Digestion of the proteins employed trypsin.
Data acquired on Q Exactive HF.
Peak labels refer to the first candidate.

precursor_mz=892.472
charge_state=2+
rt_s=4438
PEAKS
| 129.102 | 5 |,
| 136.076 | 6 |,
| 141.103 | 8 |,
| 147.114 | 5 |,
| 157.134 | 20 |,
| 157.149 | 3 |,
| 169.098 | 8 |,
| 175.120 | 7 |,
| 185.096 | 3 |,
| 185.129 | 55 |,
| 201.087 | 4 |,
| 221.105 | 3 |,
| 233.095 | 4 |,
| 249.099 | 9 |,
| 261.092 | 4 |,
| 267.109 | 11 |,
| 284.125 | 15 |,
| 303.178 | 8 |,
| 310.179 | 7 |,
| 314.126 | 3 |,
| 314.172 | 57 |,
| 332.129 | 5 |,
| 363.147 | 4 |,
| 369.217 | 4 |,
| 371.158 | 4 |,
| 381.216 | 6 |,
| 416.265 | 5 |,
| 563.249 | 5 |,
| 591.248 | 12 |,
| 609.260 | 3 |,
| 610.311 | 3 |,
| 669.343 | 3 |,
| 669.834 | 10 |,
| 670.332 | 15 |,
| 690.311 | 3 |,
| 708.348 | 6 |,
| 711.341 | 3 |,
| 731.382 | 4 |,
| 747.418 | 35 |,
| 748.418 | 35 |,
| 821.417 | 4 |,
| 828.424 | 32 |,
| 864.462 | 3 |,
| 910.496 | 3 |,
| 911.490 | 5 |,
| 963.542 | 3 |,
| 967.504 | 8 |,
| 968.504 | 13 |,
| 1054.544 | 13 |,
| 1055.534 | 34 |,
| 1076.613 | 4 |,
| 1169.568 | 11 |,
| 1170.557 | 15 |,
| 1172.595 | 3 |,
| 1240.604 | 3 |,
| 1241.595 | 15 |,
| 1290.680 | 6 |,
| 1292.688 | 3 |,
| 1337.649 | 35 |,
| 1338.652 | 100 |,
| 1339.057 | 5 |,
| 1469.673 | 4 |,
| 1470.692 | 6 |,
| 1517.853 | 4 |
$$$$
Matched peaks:
* 129.102 = y_1-18
* 136.076 = immonium Y
* 147.114 = y_1
* 249.099 = b_2-18
* 267.109 = b_2
* 310.179 = y_2
* 363.147 = b_4-18
* 381.216 = y_3
* 591.248 = b_6-18
* 609.260 = b_6
* 610.311 = b_12^2
* 690.311 = b_7-18
* 708.348 = b_7
* 821.417 = b_8
* 864.462 = y_8
* 963.542 = y_9
* 1076.613 = y_10
* 1517.853 = y_15
Proposed peptides:
* EHGGLDVLVNNAAIAYK, good, 90%
Modifications: none
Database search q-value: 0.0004
Precursor neutral mass: 1782.929 Da
Order taken from the database: E1-H2, G3-D6, N10-A12, A13-I14
Looks chimeric with: LAEMPADSGYPAYLGAR, charge 2, m/z 891.43; its peaks: y_1 175.120, b_2 185.129, y_3 303.178, b_3 314.172, y_4 416.265, y_7 747.418, y_9 967.504, y_10 1054.544, y_11 1169.568, y_12 1240.604, y_13 1337.649